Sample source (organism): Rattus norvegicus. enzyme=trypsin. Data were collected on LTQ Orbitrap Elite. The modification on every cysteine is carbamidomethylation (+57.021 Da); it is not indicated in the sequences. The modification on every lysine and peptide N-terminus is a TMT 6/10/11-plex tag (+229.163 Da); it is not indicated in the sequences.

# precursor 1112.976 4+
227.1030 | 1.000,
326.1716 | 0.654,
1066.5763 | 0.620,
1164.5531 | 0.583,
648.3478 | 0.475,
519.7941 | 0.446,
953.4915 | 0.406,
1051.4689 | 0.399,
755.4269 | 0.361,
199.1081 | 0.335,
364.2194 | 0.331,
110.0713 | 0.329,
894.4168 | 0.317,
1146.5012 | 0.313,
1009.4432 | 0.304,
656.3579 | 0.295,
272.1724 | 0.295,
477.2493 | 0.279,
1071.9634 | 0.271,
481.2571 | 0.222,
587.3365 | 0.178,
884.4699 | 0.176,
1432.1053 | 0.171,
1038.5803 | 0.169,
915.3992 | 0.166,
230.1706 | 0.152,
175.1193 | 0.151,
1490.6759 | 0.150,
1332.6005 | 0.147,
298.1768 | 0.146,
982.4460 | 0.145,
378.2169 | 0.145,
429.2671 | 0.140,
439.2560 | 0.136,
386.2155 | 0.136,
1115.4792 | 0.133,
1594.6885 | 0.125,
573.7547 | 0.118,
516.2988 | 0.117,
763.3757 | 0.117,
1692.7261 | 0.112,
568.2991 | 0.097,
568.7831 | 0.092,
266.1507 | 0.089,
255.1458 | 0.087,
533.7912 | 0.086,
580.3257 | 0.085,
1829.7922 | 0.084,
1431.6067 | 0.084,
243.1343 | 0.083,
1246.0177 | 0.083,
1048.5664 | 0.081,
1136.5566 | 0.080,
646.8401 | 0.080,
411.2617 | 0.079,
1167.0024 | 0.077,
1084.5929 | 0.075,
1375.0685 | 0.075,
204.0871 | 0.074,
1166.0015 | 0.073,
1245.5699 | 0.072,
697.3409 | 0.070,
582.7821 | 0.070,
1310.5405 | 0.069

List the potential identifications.
AQSAS[+79.9663]VES[+79.9663]IPEVLEECTSPTDHSDSASVHDMDYVNPR (confidence 0.99)

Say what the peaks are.
110.07 (H immonium), 175.12 (y1), 199.11 (int PT), 227.10 (int PE), 230.17 (intact tag), 243.13 (int LE), 255.15 (y2-NH3), 272.17 (y2), 326.17 (int PEV), 386.22 (y3), 429.27 (b2), 439.26 (int IPEV), 516.30 (b3), 568.30 (int PEVLE), 573.75 (y9++), 587.34 (b4), 648.35 (y5), 656.36 (b5-H3PO4), 697.34 (int PEVLEE), 755.43 (b6-H3PO4), 763.38 (y6), 884.47 (b7-H3PO4), 894.42 (y7), 915.40 (y16++), 982.45 (b7), 1009.44 (y8), 1051.47 (b8-H3PO4), 1071.96 (y19++), 1115.48 (y20++), 1146.50 (y9), 1164.55 (b9-H3PO4), 1166.00 (y21++), 1245.57 (y10), 1246.02 (y22++), 1310.54 (y23++), 1332.60 (y11), 1375.07 (y24++), 1431.61 (y25++), 1432.11 (y25++ isotope), 1490.68 (y13), 1692.73 (y15)

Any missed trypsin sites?
No.